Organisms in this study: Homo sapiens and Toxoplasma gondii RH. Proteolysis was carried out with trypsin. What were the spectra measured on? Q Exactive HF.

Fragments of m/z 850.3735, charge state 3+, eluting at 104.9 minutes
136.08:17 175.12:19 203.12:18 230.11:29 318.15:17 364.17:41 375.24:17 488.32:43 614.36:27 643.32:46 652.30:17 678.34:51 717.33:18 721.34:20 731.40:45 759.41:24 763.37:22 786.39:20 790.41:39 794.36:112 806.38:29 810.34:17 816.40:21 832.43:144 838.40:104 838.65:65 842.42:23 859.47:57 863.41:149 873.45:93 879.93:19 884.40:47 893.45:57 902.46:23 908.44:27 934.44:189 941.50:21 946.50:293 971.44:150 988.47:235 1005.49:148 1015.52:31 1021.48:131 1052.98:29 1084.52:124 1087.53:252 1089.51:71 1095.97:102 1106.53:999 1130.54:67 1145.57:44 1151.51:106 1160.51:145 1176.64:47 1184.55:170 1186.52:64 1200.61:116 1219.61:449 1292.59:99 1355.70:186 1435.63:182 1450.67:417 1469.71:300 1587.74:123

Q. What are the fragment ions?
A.
| m/z | ion |
|---|---|
| 136.08 | immonium Y |
| 175.12 | y(1)+ |
| 230.11 | b(2)+ |
| 643.32 | y(5)+ |
| 717.33 | y(14)-NH3++ |
| 794.36 | y(15)++ |
| 806.38 | y(6)+ |
| 863.41 | y(7)+ |
| 934.44 | y(8)+ |
| 1005.49 | y(9)+ |
| 1089.51 | y(10)-NH3+ |
| 1095.97 | y(21)++ |
| 1106.53 | y(10)+ |
| 1151.51 | y(22)-H2O++ |
| 1160.51 | y(22)++ |
| 1292.59 | y(12)+ |
| 1450.67 | y(14)+ |
| 1587.74 | y(15)+ |

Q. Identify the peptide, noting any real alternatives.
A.
#1 TQESC[Carbamidomethyl]GEGLHGTGETAAGYSFFSR - 0.99

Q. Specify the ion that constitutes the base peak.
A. The peak at m/z 1106.53 is y(10)+: the last 10 residues (TAAGYSFFSR), charge 1+.

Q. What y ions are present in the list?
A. y1, y5, y6, y7, y8, y9, y10, y12, y14, y15, y21 and y22.

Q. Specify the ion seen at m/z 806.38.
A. What appears at m/z 806.38 is y(6)+, namely the last 6 residues (YSFFSR), charge 1+.